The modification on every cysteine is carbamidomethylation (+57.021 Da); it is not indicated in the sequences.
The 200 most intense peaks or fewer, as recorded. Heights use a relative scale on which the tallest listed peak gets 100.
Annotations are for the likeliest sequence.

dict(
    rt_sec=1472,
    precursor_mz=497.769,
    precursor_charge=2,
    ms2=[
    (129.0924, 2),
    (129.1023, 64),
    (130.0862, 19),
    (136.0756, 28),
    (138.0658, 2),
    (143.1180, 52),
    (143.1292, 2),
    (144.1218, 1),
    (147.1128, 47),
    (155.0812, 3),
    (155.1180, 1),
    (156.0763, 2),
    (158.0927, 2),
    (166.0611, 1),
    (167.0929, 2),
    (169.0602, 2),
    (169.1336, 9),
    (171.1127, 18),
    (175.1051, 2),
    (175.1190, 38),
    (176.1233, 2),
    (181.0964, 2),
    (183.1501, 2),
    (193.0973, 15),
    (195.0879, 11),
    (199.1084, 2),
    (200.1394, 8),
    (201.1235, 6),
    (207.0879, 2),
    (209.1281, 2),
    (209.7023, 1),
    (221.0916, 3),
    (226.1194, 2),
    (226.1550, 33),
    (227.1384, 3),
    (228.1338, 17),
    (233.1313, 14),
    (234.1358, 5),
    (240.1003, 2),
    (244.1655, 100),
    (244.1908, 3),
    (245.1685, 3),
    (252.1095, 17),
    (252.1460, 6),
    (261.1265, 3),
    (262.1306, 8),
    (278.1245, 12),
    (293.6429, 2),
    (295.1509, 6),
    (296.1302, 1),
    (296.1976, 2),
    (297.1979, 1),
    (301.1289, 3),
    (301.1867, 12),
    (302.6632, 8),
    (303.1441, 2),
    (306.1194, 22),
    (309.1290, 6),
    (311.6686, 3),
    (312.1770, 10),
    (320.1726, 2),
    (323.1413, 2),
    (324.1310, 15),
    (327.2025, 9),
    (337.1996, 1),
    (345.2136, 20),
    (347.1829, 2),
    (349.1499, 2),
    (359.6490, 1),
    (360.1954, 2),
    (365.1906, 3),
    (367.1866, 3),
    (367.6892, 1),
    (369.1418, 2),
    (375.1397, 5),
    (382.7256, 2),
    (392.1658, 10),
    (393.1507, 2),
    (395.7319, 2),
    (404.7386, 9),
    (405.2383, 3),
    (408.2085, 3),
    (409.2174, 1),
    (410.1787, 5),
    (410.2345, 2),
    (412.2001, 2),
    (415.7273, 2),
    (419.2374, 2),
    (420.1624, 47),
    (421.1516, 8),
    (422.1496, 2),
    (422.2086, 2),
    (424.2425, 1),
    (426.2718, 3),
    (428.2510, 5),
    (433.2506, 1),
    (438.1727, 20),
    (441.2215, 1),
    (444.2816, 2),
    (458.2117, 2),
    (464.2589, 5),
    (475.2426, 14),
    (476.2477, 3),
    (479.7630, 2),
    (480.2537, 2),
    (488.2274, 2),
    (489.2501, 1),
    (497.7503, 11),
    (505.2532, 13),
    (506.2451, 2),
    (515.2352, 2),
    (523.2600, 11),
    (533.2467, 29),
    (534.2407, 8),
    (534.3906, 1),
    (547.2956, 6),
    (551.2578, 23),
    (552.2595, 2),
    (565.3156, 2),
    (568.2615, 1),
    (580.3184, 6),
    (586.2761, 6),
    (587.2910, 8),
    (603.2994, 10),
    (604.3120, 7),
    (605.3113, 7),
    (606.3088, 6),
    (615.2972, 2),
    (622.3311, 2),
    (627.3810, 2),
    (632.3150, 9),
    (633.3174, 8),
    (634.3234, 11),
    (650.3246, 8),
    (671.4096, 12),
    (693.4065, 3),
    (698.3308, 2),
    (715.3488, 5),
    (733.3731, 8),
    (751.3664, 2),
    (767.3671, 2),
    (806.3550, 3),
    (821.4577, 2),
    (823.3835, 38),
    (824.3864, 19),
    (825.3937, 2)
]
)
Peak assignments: 147.1128 = y(1) +K, 244.1655 = y(2) +P, 345.2136 = y(3) +T, 444.2816 = y(4) +V, 671.4096 = y(6) +NL, 404.7386 = y(7)++ +H, 433.2506 = y(8)++ +G, 324.1310 = b(3) +EGH, 438.1727 = b(4) +N, 551.2578 = b(5) +L, 650.3246 = b(6) +V, 751.3664 = b(7) +T, 129.1023 = y(1)-H2O, 130.0862 = y(1)-NH3, 226.1550 = y(2)-H2O, 227.1384 = y(2)-NH3, 327.2025 = y(3)-H2O, 426.2718 = y(4)-H2O, 395.7319 = y(7)-H2O++, 424.2425 = y(8)-H2O++, 169.0602 = b(2)-H2O, 306.1194 = b(3)-H2O, 420.1624 = b(4)-H2O, 421.1516 = b(4)-NH3, 533.2467 = b(5)-H2O, 632.3150 = b(6)-H2O, 367.1866 = b(7)-H2O++, 410.1787 = a(4), 523.2600 = a(5), 622.3311 = a(6), 309.1290 = int. GHN, 365.1906 = int. HNL, 428.2510 = int. NLVT, 464.2589 = int. HNLV, 245.1685 = y(2) isotope, 367.6892 = b(7)-H2O++ isotope, 405.2383 = y(7)++ isotope, 552.2595 = b(5) isotope
Best hit: EGHNLVTPK - near certain
PTMs: none
Chemical formula: C43H71N13O14
Monoisotopic mass: 993.5243 Da
Share of listed intensity explained: 47%
Cleavages seen: 8 of 8
From protein: Trypsin domain/PDZ domain protein (TDE_2300, Q73KB9)
Location: 482-490
Observed mass: 993.523 Da
Order taken from the database: none

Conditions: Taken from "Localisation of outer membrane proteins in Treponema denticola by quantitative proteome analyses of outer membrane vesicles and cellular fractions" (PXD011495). The sample derives from Treponema denticola ATCC 35405. Protease for the digest: trypsin. Fragment spectra were generated by HCD and measured on Q Exactive.